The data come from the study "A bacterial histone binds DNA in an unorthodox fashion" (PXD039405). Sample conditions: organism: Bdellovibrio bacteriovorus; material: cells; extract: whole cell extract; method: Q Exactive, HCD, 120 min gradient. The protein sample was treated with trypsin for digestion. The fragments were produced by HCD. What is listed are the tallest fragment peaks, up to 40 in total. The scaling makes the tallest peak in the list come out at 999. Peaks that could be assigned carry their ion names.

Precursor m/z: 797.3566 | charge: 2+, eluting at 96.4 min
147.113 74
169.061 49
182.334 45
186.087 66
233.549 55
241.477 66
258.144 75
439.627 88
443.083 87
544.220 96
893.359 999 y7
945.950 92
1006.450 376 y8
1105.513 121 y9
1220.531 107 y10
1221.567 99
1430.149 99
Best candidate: SASQDVIPFDDDER
Reliability: fairly confident
Mods: none; Formula: C66H100N18O28; Calculated monoisotopic mass: 1592.6954 Da; Error: +2.0 ppm; Matched intensity: 62%; Bond coverage: 4 of 13; Stretches of unproven order: S1-Q4, P8-R14